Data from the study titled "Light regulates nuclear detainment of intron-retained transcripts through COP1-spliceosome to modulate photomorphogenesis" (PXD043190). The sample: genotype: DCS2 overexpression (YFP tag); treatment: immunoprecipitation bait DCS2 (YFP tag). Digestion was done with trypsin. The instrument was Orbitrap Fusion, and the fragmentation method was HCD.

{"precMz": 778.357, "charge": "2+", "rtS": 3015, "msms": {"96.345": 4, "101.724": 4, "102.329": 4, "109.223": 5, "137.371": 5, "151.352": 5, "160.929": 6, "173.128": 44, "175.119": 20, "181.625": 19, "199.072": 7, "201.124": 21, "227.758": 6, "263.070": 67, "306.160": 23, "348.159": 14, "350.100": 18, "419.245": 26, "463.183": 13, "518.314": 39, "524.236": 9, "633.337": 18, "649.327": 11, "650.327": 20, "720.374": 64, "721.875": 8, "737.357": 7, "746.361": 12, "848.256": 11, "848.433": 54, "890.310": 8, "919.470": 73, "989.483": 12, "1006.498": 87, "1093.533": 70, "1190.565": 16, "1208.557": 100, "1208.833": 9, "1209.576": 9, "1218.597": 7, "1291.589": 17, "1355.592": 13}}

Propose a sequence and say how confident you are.
SLM[Oxidation]DSSAQSDVIMR
Estimated probability: 99%

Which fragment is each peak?
a2	173.128
y1	175.119
b2	201.124
int M[Oxidation]D	263.070
y2	306.160
b3	348.159
int M[Oxidation]DS	350.100
y3	419.245
b4	463.183
y4	518.314
y5	633.337
y6	720.374
precursor-CH4SO(2+)	746.361
y7	848.433
y8	919.470
y9-NH3	989.483
y9	1006.498
y10	1093.533
y11	1208.557
y12-CH4SO	1291.589
y12	1355.592

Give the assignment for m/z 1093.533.
Identity of m/z 1093.533: y10 - the last 10 residues (SSAQSDVIMR), charge 1+.